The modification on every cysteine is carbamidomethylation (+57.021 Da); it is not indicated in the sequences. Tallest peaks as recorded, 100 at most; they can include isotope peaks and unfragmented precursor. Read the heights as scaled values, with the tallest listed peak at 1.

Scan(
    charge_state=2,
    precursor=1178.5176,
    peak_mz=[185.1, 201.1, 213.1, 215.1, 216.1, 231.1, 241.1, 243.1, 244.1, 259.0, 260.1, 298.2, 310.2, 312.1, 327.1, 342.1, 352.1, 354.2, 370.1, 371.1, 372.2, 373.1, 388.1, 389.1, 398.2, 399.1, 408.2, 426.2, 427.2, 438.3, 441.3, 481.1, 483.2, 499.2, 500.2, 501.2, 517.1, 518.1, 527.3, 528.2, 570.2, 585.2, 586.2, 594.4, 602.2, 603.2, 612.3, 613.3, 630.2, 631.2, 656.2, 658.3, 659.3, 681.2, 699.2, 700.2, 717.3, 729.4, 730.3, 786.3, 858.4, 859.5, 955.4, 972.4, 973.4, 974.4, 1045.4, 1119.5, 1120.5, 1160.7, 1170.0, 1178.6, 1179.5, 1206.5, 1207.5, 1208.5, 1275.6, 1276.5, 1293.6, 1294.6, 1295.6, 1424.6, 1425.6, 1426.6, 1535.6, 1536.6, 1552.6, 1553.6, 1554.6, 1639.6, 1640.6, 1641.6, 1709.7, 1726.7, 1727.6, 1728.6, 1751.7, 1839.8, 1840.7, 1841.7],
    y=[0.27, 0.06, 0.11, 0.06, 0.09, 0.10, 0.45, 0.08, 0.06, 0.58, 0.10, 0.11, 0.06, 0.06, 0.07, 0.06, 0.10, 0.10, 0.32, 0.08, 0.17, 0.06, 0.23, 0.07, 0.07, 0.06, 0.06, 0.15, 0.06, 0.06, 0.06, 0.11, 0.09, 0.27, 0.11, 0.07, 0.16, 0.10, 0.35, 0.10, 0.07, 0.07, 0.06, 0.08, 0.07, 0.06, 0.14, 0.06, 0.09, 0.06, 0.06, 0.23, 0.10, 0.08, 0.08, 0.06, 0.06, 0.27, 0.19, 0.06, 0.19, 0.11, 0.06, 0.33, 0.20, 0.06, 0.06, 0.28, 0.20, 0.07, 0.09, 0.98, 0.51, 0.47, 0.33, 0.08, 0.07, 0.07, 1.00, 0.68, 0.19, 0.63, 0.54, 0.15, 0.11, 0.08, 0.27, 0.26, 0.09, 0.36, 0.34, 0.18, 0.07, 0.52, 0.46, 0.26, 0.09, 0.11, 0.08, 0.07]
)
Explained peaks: 185.1 y1 +R(+10); 298.2 y2 +I; 426.2 y3 +Q; 527.3 y4 +T; 658.3 y5 +M; 729.4 y6 +A; 858.4 y7 +E; 972.4 y8 +N; 1119.5 y9 +F; 1206.5 y10 +S; 1293.6 y11 +S; 1424.6 y12 +M; 1552.6 y13 +Q; 1639.6 y14 +S; 1726.7 y15 +S; 1839.8 y16 +L; 259.0 b2 +EE; 388.1 b3 +E; 517.1 b4 +E; 630.2 b5 +L; 717.3 b6 +S; 408.2 y3-H2O; 955.4 y8-NH3; 1275.6 y11-H2O; 1276.5 y11-NH3; 1535.6 y13-NH3; 1709.7 y15-NH3; 241.1 b2-H2O; 370.1 b3-H2O; 499.2 b4-H2O; 612.3 b5-H2O; 699.2 b6-H2O; 786.3 b7-H2O; 1045.4 b9-H2O; 231.1 a2; 602.2 a5; 371.1 b3-H2O iso1; 389.1 b3 iso1; 427.2 y3 iso1; 500.2 b4-H2O iso1; 528.2 y4 iso1; 613.3 b5-H2O iso1; 659.3 y5 iso1; 859.5 y7 iso1; 973.4 y8 iso1; 1120.5 y9 iso1; 1207.5 y10 iso1; 1294.6 y11 iso1; 1425.6 y12 iso1; 1536.6 y13-NH3 iso1; 1553.6 y13 iso1; 1640.6 y14 iso1; 1727.6 y15 iso1; 1840.7 y16 iso1
Ranking: {"EEEELSSQMSSFNEAMTQIR(+10)": "99%"}
Calculated mass: 2355.0234 Da | Error: -1.2 ppm | Matched intensity: 69% | Bonds covered: 18 of 19 | From protein: Kinesin-like protein KIF2C (KIF2C, Q99661) | Location: 623-642 | Organism: Homo sapiens

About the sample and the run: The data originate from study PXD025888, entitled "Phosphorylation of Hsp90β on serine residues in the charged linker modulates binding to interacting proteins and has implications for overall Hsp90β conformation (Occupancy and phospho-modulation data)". Sampled organism(s): Homo sapiens. The peptides were measured on Orbitrap Fusion. Low-resolution MS/MS; allow 0.5 m/z on fragment masses.